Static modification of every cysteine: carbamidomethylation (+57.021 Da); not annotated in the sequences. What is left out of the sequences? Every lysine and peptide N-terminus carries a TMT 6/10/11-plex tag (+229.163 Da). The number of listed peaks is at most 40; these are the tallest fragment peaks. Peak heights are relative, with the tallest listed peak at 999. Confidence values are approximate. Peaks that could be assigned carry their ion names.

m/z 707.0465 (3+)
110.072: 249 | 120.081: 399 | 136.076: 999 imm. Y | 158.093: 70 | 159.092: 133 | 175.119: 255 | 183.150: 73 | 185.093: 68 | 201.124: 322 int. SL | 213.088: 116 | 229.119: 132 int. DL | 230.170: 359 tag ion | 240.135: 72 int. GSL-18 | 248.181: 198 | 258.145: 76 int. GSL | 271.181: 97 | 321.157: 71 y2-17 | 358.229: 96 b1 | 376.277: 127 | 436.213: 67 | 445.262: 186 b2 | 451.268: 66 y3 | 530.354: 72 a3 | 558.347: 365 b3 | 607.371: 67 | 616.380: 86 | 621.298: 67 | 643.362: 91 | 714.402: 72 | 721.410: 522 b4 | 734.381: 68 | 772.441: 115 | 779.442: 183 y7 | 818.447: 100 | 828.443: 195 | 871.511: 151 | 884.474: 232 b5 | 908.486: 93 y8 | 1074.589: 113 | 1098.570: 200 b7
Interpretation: QSLYYVDLEAGSLLRY, probability 99%
Molecular formula: C95[13C]4H152N21[15N]O29
Precursor error: -1.1 ppm
Backbone bonds with an ion: 9 of 15
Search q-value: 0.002
Neutral mass: 2118.118 Da
Peptide ends: one end was not made by the enzyme
Residues whose order the peaks leave open: V6-D7, A10-L13, L14-Y16

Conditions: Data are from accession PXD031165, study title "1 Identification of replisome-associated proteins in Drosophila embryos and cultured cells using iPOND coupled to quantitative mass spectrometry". The sample derives from Drosophila melanogaster. Recorded for this sample: extract: iPOND streptavidin pull-down of EdU-labelled nascent chromatin; multiplexed conditions: EdU pulse and thymidine chase replicates. Cleaved with trypsin. Method used for fragmentation: HCD.